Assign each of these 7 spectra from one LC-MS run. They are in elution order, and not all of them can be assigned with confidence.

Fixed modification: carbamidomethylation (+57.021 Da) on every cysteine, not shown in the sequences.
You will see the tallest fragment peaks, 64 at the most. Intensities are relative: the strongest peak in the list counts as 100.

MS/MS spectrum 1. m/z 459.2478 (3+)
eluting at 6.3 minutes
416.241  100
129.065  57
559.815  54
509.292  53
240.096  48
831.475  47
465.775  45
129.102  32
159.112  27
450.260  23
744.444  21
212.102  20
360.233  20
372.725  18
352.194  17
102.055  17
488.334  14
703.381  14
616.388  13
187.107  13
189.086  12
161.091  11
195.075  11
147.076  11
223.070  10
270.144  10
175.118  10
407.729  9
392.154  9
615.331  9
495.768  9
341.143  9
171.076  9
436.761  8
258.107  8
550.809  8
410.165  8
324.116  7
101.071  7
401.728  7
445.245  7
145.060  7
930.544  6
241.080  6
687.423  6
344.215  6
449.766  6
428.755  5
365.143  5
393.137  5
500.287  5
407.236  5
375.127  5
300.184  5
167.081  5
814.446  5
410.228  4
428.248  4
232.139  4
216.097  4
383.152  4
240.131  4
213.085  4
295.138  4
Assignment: EQTSVSGAQKGRK
Conf.: confident
Elemental formula: C55H98N20O21
Matched intensity: 73%
Cleavages seen: 8 of 12
Taxon: Homo sapiens
Order not shown by the fragments: E1-Q2, Q9-K10, G11-K13
Fragment annotation: y(3) = 360.23, y(5) = 616.39, y(6) = 687.42, y(6)²⁺ = 344.22, y(7) = 744.44, y(7)²⁺ = 372.73, y(8) = 831.48, y(8)²⁺ = 416.24, y(9) = 930.54, y(9)²⁺ = 465.78, y(10)²⁺ = 509.29, y(11)²⁺ = 559.82, b(2) = 258.11, y(1)-H2O = 129.10, y(5)-NH3²⁺ = 300.18, y(8)-NH3 = 814.45, y(8)-H2O²⁺ = 407.24, y(8)-NH3²⁺ = 407.73, y(10)-H2O²⁺ = 500.29, y(11)-H2O²⁺ = 550.81, y(12)-NH3²⁺ = 615.33, b(2)-H2O = 240.10, b(2)-NH3 = 241.08, b(3)-H2O = 341.14, a(1) = 102.06, int(GA) = 129.07, int(SG) = 145.06, int(SV-CO) = 159.11, int(TS-CO) = 161.09, int(TS-H2O) = 171.08, int(SV) = 187.11, int(TS) = 189.09, int(SGA) = 216.10, Imm-Q = 101.07

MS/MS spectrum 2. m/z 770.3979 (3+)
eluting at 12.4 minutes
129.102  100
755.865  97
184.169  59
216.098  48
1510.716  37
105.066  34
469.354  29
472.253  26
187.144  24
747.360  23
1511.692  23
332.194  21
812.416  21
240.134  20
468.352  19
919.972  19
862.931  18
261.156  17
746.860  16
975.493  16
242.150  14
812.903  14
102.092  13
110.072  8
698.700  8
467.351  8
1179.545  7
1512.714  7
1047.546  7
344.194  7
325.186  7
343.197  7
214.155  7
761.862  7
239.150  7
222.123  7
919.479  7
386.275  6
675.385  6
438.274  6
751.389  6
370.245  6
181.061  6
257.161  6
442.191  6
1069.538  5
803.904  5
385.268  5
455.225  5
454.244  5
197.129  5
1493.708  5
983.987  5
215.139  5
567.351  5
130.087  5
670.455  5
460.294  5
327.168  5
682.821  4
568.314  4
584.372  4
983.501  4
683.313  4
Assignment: SQKQITIPSQEQEHSQKANK
Conf.: confident
Elemental formula: C96H161N31O35
Matched intensity: 64%
Cleavages seen: 11 of 19
Taxon: Homo sapiens
Order not shown by the fragments: S1-Q2, P8-E11, Q12-H14, S15-Q16, N19-K20
Fragment annotation: y(2) = 261.16, y(3) = 332.19, y(4) = 460.29, y(6) = 675.39, y(9) = 1069.54, y(13) = 1510.72, y(13)²⁺ = 755.87, y(14)²⁺ = 812.42, y(15)²⁺ = 862.93, y(16)²⁺ = 919.48, y(17)²⁺ = 983.50, y(18)²⁺ = 1047.55, y(18)³⁺ = 698.70, b(2) = 216.10, b(3) = 344.19, b(4) = 472.25, y(1)-H2O = 129.10, y(1)-NH3 = 130.09, y(13)-NH3 = 1493.71, y(13)-H2O²⁺ = 746.86, y(13)-NH3²⁺ = 747.36, y(14)-NH3²⁺ = 803.90, b(3)-NH3 = 327.17, b(4)-H2O = 454.24, b(4)-NH3 = 455.23, b(5)-NH3 = 568.31, int(IT-CO) = 187.14, int(IT-H2O) = 197.13, int(QI-CO) = 214.16, int(IT) = 215.14, int(QI) = 242.15, int(QK) = 257.16, int(QIT-H2O) = 325.19, int(QIT) = 343.20, int(KQI) = 370.25, int(PSQE) = 442.19, Imm-H = 110.07

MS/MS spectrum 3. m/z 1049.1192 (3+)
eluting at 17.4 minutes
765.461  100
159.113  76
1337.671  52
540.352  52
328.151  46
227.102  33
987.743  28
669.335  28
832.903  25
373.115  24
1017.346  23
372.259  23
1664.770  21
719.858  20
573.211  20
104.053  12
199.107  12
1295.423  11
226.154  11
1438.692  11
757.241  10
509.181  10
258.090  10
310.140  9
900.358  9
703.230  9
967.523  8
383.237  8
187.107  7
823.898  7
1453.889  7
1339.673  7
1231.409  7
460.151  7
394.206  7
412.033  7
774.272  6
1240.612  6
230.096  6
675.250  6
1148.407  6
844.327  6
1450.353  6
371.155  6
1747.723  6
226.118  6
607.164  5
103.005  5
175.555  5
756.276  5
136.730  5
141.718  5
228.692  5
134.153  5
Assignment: SVPCDSNEANEMM(+15.99)PETPTGDSDPQPAPKK
Conf.: tentative
Other contenders: SVPCDSNEANEM(+15.99)MPETPTGDSDPQPAPKK, tentative
Positional isomers that this scan does not fully resolve.
Taxon: Homo sapiens
Fragment annotation under the best match: y(3) = 372.26, y(5) = 540.35, y(7) = 765.46, y(7)²⁺ = 383.24, y(9) = 967.52, y(12) = 1240.61, y(13) = 1337.67, y(13)²⁺ = 669.34, y(14) = 1438.69, y(14)²⁺ = 719.86, y(16)²⁺ = 832.90, b(2) = 187.11, y(16)-H2O²⁺ = 823.90, a(2) = 159.11, int(TP) = 199.11, int(PQ) = 226.12, int(PK) = 226.15, int(PE) = 227.10, int(PC-CO) = 230.10, int(PC) = 258.09, int(PET-H2O) = 310.14, int(PET) = 328.15, int(PTGD) = 371.16, int(PCD) = 373.12, int(PQPA) = 394.21, int(PCDS) = 460.15, int(PTGDSD) = 573.21, int(PCDSNE) = 703.23, Imm-M = 104.05

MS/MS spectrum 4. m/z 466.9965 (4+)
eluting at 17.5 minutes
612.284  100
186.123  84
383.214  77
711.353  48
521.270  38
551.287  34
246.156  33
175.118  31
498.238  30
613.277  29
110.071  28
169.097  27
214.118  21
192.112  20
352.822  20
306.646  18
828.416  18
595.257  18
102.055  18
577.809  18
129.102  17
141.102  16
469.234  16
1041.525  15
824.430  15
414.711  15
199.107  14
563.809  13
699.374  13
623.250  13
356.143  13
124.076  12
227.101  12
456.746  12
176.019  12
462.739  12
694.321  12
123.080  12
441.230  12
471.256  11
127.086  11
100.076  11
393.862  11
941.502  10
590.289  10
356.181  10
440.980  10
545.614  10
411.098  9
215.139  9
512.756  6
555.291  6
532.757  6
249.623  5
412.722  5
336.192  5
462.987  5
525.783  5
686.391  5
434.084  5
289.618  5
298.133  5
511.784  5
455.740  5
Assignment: NVKRTSPEELVNDHAR
Conf.: confident
Elemental formula: C77H129N27O27
Matched intensity: 69%
Cleavages seen: 10 of 15
Taxon: Homo sapiens
Order not shown by the fragments: N1-V2, K3-S6, P7-E8
Fragment annotation: y(1) = 175.12, y(2) = 246.16, y(3) = 383.21, y(3)²⁺ = 192.11, y(4) = 498.24, y(4)²⁺ = 249.62, y(5) = 612.28, y(5)²⁺ = 306.65, y(6) = 711.35, y(6)²⁺ = 356.18, y(7) = 824.43, y(7)²⁺ = 412.72, y(10)²⁺ = 590.29, y(10)³⁺ = 393.86, y(14)³⁺ = 551.29, b(2) = 214.12, b(6) = 686.39, b(8)²⁺ = 456.75, b(9) = 1041.53, b(9)²⁺ = 521.27, b(10)²⁺ = 577.81, y(5)-NH3 = 595.26, y(5)-NH3²⁺ = 298.13, y(6)-NH3 = 694.32, y(9)-H2O²⁺ = 532.76, b(9)-NH3²⁺ = 512.76, a(2) = 186.12, precursor-NH3⁴⁺ = 462.74, int(PE-CO) = 199.11, int(PE) = 227.10, int(PEE) = 356.14, Imm-E = 102.06, Imm-H = 110.07, precursor-NH3⁴⁺+i = 462.99

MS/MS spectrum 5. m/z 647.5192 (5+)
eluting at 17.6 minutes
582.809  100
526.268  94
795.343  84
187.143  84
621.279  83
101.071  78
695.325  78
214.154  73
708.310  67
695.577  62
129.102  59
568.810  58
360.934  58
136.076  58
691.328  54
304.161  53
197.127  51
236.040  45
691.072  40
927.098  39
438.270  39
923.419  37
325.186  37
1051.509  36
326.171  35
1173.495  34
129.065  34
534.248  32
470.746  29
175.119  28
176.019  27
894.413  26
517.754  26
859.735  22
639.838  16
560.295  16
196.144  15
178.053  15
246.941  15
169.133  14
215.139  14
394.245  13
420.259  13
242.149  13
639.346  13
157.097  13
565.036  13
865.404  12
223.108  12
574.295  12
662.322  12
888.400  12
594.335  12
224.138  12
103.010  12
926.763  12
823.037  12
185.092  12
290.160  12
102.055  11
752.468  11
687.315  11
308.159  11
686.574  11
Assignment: QITIPSQEQEHSQKANKISYQSSSTEER
Conf.: fairly confident
Elemental formula: C134H217N41O52
Matched intensity: 37%
Cleavages seen: 11 of 27
Taxon: Homo sapiens
Order not shown by the fragments: Q1-I2, T3-I4, Q7-I18, S19-Q21, T25-E26
Fragment annotation: y(1) = 175.12, y(2) = 304.16, y(4) = 534.25, y(5) = 621.28, y(6) = 708.31, y(7) = 795.34, y(10) = 1173.50, y(22)³⁺ = 865.40, y(23)³⁺ = 894.41, y(24)³⁺ = 926.76, b(2) = 242.15, b(2)-H2O = 224.14, b(3)-H2O = 325.19, b(3)-NH3 = 326.17, b(4)-H2O = 438.27, a(1) = 101.07, a(2) = 214.15, Imm-E = 102.06, Imm-Y = 136.08

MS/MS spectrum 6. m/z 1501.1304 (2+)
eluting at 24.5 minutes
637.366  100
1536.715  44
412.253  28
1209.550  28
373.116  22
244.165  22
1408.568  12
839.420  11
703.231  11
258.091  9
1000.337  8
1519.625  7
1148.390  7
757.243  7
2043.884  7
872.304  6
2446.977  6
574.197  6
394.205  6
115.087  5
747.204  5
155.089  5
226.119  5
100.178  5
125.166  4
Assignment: SVPCDSNEANEMMPETPTGDSDPQPAPK
Conf.: tentative
Fragment annotation: y(2) = 244.17, y(4) = 412.25, y(6) = 637.37, y(8) = 839.42, y(15) = 1536.72, b(8)-NH3 = 872.30, int(PQ) = 226.12, int(PC) = 258.09, int(PCD) = 373.12, int(PQPA) = 394.21, int(PCDSNE) = 703.23

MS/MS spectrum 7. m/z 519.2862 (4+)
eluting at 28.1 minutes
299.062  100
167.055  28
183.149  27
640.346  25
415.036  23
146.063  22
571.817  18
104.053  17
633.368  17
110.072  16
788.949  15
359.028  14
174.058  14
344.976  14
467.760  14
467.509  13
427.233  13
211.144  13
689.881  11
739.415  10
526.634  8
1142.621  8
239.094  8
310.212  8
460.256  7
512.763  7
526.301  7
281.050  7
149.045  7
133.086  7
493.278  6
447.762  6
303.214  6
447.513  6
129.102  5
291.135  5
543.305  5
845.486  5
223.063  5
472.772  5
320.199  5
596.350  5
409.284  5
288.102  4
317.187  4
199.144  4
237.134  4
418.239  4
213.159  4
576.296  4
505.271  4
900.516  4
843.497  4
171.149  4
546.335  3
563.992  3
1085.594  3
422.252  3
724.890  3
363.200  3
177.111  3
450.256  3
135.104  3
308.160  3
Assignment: (+42.01)-MNPIVVVHGGGAGPISKDRK
Conf.: confident
Elemental formula: C90H152N28O26S
Matched intensity: 55%
Cleavages seen: 14 of 19
Taxon: Homo sapiens
Order not shown by the fragments: G10-G13, P14-I15, R19-K20
Fragment annotation: y(2) = 303.21, y(3) = 418.24, y(4) = 546.34, y(5) = 633.37, y(5)²⁺ = 317.19, y(7) = 843.50, y(7)²⁺ = 422.25, y(11)²⁺ = 543.31, y(12) = 1142.62, y(12)²⁺ = 571.82, y(13)²⁺ = 640.35, y(13)³⁺ = 427.23, y(14)²⁺ = 689.88, y(14)³⁺ = 460.26, y(15)²⁺ = 739.42, y(15)³⁺ = 493.28, y(16)²⁺ = 788.95, y(16)³⁺ = 526.30, y(17)²⁺ = 845.49, y(17)³⁺ = 563.99, y(18)³⁺ = 596.35, y(18)⁴⁺ = 447.51, b(1) = 174.06, b(2) = 288.10, y(1)-H2O = 129.10, a(1) = 146.06, int(VV-CO) = 171.15, int(PI-CO) = 183.15, int(VV) = 199.14, int(PI) = 211.14, int(IV) = 213.16, int(VH) = 237.13, int(PIV) = 310.21, int(PIVV) = 409.28, Imm-M = 104.05, Imm-H = 110.07, y(18)⁴⁺+i = 447.76, y(16)³⁺+i = 526.63

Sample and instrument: The analysed material came from Homo sapiens. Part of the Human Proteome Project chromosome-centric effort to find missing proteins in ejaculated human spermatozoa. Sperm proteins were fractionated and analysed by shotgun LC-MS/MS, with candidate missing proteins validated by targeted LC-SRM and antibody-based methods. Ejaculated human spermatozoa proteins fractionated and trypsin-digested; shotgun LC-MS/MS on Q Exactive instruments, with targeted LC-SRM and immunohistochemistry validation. Experimental condition: material: ejaculated spermatozoa. Digest: trypsin. Fragmentation mode: HCD.